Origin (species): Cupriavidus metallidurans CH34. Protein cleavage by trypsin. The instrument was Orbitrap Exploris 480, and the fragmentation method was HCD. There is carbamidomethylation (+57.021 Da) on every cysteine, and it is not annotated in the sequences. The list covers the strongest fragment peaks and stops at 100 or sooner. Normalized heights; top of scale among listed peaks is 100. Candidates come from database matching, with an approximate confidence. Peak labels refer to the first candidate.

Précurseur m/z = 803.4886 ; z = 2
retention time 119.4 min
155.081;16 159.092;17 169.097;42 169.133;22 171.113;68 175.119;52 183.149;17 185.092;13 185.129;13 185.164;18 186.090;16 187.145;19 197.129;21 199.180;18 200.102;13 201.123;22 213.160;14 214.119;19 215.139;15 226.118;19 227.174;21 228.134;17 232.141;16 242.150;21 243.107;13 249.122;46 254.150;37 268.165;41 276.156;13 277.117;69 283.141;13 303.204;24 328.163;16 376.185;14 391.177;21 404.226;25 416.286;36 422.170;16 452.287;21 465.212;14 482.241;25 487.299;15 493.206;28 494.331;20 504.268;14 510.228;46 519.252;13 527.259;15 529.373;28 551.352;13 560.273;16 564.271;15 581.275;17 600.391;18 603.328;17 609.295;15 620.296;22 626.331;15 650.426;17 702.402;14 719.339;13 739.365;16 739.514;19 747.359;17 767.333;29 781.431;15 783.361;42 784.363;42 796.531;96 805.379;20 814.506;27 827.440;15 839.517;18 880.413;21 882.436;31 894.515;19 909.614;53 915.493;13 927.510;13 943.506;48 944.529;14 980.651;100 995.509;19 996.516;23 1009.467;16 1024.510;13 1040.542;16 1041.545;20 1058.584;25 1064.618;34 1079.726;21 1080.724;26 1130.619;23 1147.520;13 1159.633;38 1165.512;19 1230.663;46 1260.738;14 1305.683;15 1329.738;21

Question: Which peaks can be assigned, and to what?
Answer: {"980.651": "y10", "796.531": "y8", "171.113": "b2", "909.614": "y9", "510.228": "b6-17", "416.286": "y4", "529.373": "y5", "1080.724": "y11 iso1", "303.204": "y3", "242.150": "b3", "1079.726": "y11", "739.514": "y7", "328.163": "NNV internal", "527.259": "b6", "609.295": "b7-17", "626.331": "b7", "200.102": "AAG internal", "243.107": "AGN internal"}

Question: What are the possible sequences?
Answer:
1) VAAGNNVAIGPILLGVK	99%
Likely also present: APVPGLYEVNVSGQLVYTDATGR, 3+, precursor 802.75. Ions: b2 169.097, y1 175.119, y2 232.141, b3 268.165, y4 404.226, y5 519.252, y7 783.361, y8 882.436, b10 1040.542